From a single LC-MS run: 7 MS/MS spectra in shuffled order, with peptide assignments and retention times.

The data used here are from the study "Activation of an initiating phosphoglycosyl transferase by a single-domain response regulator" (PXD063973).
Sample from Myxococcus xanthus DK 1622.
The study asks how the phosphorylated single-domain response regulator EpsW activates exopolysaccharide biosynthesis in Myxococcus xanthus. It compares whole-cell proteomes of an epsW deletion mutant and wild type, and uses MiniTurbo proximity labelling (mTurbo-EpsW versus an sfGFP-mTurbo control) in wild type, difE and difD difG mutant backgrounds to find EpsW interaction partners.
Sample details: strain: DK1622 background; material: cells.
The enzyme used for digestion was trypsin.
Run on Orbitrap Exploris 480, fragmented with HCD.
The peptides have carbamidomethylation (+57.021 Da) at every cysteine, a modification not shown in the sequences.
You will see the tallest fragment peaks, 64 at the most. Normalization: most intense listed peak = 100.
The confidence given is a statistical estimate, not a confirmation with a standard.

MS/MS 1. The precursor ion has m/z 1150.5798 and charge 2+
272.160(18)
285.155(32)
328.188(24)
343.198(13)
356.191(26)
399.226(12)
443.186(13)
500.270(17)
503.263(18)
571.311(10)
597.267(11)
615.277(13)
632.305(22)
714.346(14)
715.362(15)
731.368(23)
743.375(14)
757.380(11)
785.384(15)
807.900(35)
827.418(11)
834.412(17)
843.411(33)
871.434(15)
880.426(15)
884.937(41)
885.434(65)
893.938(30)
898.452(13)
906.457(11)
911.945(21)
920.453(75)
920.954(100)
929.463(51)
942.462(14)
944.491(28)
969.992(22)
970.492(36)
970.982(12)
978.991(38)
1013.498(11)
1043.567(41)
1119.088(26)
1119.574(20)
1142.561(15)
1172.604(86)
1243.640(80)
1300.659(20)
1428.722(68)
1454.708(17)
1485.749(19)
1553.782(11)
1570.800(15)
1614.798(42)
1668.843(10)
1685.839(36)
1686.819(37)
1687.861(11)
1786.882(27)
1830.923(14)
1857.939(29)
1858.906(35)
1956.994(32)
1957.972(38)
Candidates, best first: {"GVQAFEVGRVEAGQGEATAVIDP": "99%"}
Labelled peaks:
920.954,b19-NH3++
1172.604,b11
1243.640,b12
920.453,b19-H2O++
1428.722,b14
885.434,b18-NH3++
929.463,b19++
1614.798,b16
884.937,b18-H2O++
1043.567,b10
978.991,b20++
1685.839,b17
970.492,b20-NH3++
807.900,b16++
843.411,b17++
1956.994,b20
285.155,b3
893.938,b18++
1857.939,b19
944.491,b9
1786.882,b18
356.191,b4
328.188,int(VID)
731.368,b7
969.992,b20-H2O++
632.305,b6
1300.659,b13
1485.749,b15
272.160,int(TAV)
503.263,b5
834.412,b17-H2O++
785.384,y16++
743.375,b15++
714.346,b7-NH3
615.277,b6-NH3
343.198,int(ATAV)
399.226,int(AVID)
1668.843,y17
RT (min): 28.7

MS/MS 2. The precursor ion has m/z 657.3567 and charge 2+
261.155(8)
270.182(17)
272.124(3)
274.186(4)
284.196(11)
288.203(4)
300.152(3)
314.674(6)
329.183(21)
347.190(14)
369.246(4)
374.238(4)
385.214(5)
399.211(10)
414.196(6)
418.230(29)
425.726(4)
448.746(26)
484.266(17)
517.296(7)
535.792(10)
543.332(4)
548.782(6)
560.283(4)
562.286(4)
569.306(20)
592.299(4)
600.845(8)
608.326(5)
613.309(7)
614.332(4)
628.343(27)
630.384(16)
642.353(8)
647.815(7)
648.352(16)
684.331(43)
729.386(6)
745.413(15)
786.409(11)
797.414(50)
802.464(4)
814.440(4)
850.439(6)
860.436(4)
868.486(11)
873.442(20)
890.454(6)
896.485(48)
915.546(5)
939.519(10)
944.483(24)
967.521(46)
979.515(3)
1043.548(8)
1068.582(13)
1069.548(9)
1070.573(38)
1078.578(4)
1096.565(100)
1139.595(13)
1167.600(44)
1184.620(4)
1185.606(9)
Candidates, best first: {"SRPIDDIVAEAK": "99%"}
Labelled peaks:
1096.565,b10
797.414,b7
896.485,b8
967.521,b9
1167.600,b11
684.331,b6
1070.573,y10
418.230,y4
448.746,b8++
329.183,y3-H2O
569.306,b5
484.266,b9++
648.352,precursor-H2O++
630.384,y6
745.413,y7
347.190,y3
868.486,a8
284.196,int(IVA)
535.792,y10++
399.211,b7++
517.296,y5
548.782,b10++
860.436,y8
272.124,int(AEA)
RT (min): 19.6

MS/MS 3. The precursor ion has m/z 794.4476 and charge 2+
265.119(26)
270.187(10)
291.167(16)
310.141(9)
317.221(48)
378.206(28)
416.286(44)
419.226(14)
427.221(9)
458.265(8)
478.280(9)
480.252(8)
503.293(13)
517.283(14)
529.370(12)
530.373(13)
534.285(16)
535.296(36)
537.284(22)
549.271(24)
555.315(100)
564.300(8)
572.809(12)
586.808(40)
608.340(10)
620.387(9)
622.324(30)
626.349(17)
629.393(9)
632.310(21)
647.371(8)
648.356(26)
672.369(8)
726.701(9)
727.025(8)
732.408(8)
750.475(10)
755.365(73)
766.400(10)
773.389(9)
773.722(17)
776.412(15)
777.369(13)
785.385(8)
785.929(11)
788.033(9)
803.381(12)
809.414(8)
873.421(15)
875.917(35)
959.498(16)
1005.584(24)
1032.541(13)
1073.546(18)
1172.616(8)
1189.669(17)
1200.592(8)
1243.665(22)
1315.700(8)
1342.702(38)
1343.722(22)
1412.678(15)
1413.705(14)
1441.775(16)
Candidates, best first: {"LREVFAQDNVAVVK": "99%"}
Labelled peaks:
416.286,y4
586.808,b10++
1342.702,b12
622.324,b11++
1243.665,b11
537.284,y10-NH3++
1073.546,b9
1189.669,y11
959.498,b8
1441.775,b13
785.929,precursor-NH3++
270.187,b2
629.393,y6
1172.616,b10
480.252,b8++
RT (min): 21.1

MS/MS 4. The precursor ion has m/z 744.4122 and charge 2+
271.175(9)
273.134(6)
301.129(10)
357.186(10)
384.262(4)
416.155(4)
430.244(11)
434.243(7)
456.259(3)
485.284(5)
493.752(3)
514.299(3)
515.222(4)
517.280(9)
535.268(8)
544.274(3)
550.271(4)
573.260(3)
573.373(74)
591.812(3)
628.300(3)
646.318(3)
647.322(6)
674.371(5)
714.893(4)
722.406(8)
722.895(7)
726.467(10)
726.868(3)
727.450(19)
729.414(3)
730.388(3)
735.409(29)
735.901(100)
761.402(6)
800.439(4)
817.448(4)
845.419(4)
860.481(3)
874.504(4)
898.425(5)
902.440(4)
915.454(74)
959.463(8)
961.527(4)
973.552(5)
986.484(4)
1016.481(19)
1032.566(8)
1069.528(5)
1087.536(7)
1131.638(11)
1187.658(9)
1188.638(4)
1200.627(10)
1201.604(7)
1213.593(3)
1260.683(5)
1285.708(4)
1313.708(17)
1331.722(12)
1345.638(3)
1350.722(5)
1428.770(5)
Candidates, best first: {"RAEVASSVDATLLR": "99%"}
Labelled peaks:
735.901,precursor-NH3++
573.373,y5
915.454,b9
735.409,precursor-H2O++
1313.708,b13
1331.722,y13
1131.638,y11
357.186,b3
1200.627,b12
271.175,y2-NH3
535.268,b11-H2O++
1032.566,y10
1087.536,b11
898.425,b9-NH3
1260.683,y12
1069.528,b11-H2O
961.527,y9
1285.708,a13
874.504,y8
384.262,y3-NH3
800.439,b8
986.484,b10
544.274,b11++
591.812,b12-H2O++
456.259,b4
493.752,b10++
RT (min): 20.9

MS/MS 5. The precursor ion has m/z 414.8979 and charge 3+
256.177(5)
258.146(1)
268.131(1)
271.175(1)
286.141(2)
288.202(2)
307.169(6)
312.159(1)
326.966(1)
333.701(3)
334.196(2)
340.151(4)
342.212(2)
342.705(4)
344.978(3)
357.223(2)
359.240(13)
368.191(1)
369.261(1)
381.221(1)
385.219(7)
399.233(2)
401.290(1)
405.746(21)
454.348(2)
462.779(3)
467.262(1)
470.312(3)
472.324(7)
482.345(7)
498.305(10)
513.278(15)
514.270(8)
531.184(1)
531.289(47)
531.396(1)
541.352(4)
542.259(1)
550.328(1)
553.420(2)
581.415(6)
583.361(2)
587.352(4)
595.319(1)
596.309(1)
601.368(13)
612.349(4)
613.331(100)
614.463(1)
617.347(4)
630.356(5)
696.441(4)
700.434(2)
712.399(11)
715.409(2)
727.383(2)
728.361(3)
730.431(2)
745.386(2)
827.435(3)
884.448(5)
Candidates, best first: {"VRELDVDGLAR": "98%"}
Labelled peaks:
613.331,b5
531.289,y5
513.278,y5-H2O
359.240,y3
712.399,b6
498.305,b4
385.219,b3
307.169,b5++
630.356,y6
884.448,b8
256.177,b2
612.349,y6-H2O
728.361,y7-NH3
470.312,a4
399.233,y4-NH3
286.141,int(DGL)
357.223,a3
342.212,y3-NH3
745.386,y7
595.319,b5-H2O
368.191,b3-NH3
596.309,b5-NH3
RT (min): 19.0

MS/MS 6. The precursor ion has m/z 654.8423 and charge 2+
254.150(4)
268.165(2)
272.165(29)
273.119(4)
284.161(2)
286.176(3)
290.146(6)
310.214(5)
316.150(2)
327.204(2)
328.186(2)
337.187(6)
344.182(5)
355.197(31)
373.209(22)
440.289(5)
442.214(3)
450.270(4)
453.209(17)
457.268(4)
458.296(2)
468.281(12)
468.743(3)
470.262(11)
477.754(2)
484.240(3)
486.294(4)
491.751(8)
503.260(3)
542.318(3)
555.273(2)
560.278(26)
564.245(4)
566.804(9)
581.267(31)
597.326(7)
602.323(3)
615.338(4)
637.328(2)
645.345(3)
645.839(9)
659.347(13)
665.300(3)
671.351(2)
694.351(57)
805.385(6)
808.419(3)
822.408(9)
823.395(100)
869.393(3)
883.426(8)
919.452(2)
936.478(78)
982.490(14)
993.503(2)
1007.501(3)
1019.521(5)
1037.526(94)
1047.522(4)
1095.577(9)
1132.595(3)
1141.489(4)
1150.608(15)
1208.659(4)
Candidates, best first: {"SALTLELQYDR": "99%"}
Labelled peaks:
823.395,y6
1037.526,y8
936.478,y7
694.351,y5
581.267,y4
355.197,b4-H2O
373.209,b4
453.209,y3
1150.608,y9
468.281,b5-H2O
645.839,precursor-H2O++
566.804,y9-H2O++
597.326,b6-H2O
290.146,y2
805.385,y6-H2O
344.182,int(TLE)
457.268,int(LTLE)
273.119,y2-NH3
564.245,y4-NH3
486.294,b5
615.338,b6
254.150,b3-H2O
602.323,y10-H2O++
468.743,y7++
286.176,int(ALT)
1132.595,y9-H2O
268.165,int(ALT-H2O)
919.452,y7-NH3
458.296,a5
Probable second peptide in the scan: NAHSATTWSGQYVGGAEAR (3+, m/z 654.97): y5 503.260, y6 560.278, y7 659.347, y8 822.408, b8 869.393
RT (min): 26.1

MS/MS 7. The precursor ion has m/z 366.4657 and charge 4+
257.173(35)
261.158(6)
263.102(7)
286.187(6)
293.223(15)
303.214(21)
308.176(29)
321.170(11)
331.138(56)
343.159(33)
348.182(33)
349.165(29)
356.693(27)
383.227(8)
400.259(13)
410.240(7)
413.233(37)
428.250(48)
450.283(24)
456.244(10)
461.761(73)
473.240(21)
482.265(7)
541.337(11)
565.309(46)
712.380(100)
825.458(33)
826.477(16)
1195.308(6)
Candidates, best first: {"LKGELPLFDFKR": "99%"}
Labelled peaks:
712.380,y5
461.761,y7++
428.250,b4
565.309,y4
413.233,y6++
348.182,y5-NH3++
825.458,y6
308.176,y7+++
356.693,y5++
450.283,y3
473.240,int(PLFD)
303.214,y2
400.259,a4
541.337,b5
263.102,int(FD)
410.240,b4-H2O
286.187,y2-NH3
261.158,int(LF)
RT (min): 27.3